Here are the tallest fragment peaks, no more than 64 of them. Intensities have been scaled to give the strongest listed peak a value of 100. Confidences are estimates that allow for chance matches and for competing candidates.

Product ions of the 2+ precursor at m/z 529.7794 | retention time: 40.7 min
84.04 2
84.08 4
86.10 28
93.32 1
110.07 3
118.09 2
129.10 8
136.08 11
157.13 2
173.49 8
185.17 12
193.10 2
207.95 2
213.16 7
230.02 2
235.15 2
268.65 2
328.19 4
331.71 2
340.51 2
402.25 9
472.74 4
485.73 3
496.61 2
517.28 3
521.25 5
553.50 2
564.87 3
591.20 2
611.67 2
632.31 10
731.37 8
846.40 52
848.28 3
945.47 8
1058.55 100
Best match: IVDVDDQRV (confident)
Molecular formula: C44H75N13O17 | Precursor error: +3.6 ppm | Bonds covered: 7 of 8 | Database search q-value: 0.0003 | Neutral mass: 1057.544 Da | Order not shown by the fragments: Q7-R8
Fragment assignments:
84.04 2 immonium Q-NH3
84.08 4 none
86.10 28 immonium L/I
93.32 1 none
110.07 3 none
118.09 2 y1
129.10 8 none
136.08 11 none
157.13 2 none
173.49 8 none
185.17 12 a2
193.10 2 none
207.95 2 none
213.16 7 b2
230.02 2 none
235.15 2 none
268.65 2 none
328.19 4 b3
331.71 2 none
340.51 2 none
402.25 9 y3
472.74 4 none
485.73 3 none
496.61 2 none
517.28 3 y4
521.25 5 none
553.50 2 none
564.87 3 none
591.20 2 none
611.67 2 none
632.31 10 y5
731.37 8 y6
846.40 52 y7
848.28 3 none
945.47 8 y8
1058.55 100 precursor

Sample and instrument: Sample species: Homo sapiens. Sample conditions: run type: fraction series; strain: SK-N-MC expressing HLA-A*02:01; material: cells; health: Ewing sarcoma; treatment: untreated; extract: HLA class I peptides (bb7.2 immunoprecipitation); fraction: 3. No enzymatic digestion preceded the measurement of these peptides. The instrument used was Orbitrap Fusion.